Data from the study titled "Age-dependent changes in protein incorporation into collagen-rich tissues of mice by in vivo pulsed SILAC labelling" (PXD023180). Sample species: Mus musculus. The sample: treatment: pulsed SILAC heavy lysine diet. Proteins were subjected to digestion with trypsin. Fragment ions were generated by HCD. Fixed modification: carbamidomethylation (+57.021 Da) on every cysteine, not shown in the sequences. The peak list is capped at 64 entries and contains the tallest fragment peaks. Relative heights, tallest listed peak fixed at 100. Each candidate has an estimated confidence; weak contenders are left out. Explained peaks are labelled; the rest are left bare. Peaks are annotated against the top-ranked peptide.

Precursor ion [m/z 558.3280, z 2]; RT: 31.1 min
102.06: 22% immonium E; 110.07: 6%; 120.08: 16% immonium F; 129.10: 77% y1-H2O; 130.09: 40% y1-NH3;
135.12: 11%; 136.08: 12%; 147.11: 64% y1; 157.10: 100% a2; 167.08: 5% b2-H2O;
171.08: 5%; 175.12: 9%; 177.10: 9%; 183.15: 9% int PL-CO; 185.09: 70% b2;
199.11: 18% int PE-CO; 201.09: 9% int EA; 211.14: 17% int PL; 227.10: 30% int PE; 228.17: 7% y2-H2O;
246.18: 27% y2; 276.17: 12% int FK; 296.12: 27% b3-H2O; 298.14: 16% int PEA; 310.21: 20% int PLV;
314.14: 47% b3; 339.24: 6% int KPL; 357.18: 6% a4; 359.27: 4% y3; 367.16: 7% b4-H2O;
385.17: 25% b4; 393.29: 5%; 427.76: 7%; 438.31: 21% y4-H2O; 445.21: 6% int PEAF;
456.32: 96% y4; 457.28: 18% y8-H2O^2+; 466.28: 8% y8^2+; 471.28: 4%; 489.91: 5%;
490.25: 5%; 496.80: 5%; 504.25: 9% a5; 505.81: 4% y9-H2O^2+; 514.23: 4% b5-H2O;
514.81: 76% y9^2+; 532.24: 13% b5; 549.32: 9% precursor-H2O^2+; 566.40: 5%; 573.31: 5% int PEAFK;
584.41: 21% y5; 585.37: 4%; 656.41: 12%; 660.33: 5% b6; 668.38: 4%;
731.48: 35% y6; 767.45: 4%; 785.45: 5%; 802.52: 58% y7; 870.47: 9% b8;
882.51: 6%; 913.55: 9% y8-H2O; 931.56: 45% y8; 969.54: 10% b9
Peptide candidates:
#1 SPEAFKPLVK: 99%
Modified residues: none
Chemical formula: C53H86N12O14
Theoretical neutral mass: 1114.6386 Da
Intensity explained: 90%
Bonds covered: 9 of 9
Protein match: Decorin (Dcn, P28654)
Neutral mass: 1114.641 Da
Specificity: one end was not made by the enzyme
Stretches of unproven order: none